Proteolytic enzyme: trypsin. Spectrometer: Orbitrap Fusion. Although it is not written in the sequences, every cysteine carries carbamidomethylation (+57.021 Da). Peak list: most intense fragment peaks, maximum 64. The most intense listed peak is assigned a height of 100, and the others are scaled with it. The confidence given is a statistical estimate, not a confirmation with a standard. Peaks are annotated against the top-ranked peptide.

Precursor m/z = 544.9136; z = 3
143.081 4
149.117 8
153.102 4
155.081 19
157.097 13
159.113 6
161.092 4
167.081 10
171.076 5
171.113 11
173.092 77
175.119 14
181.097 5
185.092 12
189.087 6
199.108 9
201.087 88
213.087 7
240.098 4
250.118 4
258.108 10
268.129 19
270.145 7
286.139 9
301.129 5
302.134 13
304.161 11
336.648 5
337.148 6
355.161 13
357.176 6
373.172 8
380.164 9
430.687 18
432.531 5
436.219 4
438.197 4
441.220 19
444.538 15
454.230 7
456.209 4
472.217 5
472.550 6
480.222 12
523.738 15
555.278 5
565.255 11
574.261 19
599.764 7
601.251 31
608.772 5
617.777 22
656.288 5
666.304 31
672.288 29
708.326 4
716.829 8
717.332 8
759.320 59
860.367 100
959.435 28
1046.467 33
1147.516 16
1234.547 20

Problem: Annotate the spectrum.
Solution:
y7: 860.37
b2: 201.09
a2: 173.09
y6: 759.32
y9: 1046.47
y12 2+: 666.30
y4: 601.25
y5: 672.29
y8: 959.44
y11 2+: 617.78
y11: 1234.55
y10 2+: 574.26
internal TPS-H2O: 268.13
y3: 441.22
y7 2+: 430.69
y10: 1147.52
y12 3+: 444.54
y9 2+: 523.74
y1: 175.12
internal PS-CO: 157.10
b3: 302.13
internal PS: 185.09
y8 2+: 480.22
y10-H2O 2+: 565.26
y2: 304.16
internal TP-CO: 171.11
internal PS-H2O: 167.08
y6 2+: 380.16
internal TP: 199.11
internal TPS: 286.14
internal PSTS: 373.17
y13 2+ M+1: 717.33
y13 2+: 716.83
internal ST: 189.09
internal TP-H2O: 181.10
b7-H2O: 656.29
y4 2+: 301.13
y11-H2O 2+: 608.77
internal ST-H2O: 171.08
y5 2+: 336.65
internal ST-CO: 161.09

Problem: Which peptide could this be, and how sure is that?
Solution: AETPSTSVTSACHER [0.99]